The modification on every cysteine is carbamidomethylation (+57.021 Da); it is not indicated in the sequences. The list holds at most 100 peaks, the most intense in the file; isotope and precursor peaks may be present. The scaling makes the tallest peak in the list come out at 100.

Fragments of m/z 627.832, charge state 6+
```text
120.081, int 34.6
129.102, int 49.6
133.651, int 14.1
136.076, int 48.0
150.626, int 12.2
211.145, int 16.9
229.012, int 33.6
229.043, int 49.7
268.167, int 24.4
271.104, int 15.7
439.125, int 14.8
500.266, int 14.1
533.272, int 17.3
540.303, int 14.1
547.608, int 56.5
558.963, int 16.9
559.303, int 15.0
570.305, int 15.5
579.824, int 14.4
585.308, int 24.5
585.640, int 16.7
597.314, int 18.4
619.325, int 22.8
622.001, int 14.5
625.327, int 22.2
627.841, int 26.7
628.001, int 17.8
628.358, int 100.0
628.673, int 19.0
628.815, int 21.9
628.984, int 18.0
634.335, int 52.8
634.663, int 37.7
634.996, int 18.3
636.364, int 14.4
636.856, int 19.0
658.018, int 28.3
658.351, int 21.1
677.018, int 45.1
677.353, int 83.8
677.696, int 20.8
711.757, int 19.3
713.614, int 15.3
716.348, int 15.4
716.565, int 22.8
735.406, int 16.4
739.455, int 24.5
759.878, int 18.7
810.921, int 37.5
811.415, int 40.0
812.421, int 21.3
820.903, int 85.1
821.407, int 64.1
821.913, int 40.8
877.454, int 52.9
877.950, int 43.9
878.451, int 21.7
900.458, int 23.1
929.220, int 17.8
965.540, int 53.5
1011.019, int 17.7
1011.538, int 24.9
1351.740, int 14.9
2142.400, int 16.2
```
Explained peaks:
271.104	y2
1011.538	y8
579.824	y9(2+)
636.364	y10(2+)
810.921	y13(2+)
129.102	b2(2+)
558.963	b15(3+)
634.335	b17(3+)
658.018	b18(3+)
677.018	b19(3+)
877.454	b16-H2O(2+)
120.081	immonium F
136.076	immonium Y
559.303	b15(3+)+i
658.351	b18(3+)+i
677.353	b19(3+)+i
877.950	b16-H2O(2+)+i
878.451	b16-H2O(2+)+2i
Best match: KKM(+15.99)GDHLTNLHRLGGPEAGLGEYLFERLTLKHD
Assignment confidence: 90%
Matched intensity: 34%
Cleavages seen: 10 of 32
Protein match: Ferritin light chain (FTL, P02792)
Position in protein: 143-175
Protein's organism: Homo sapiens
Stretches of unproven order: M3-G15, P16-E17, G21-Y23, E26-K31, H32-D33

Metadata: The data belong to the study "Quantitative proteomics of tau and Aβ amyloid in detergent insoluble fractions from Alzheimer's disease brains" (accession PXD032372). Species: Homo sapiens. The sample: material: frontal cortex; clinical group: Alzheimer's disease. Proteolysis was carried out with Lys-N. Setup: Orbitrap Eclipse, HCD.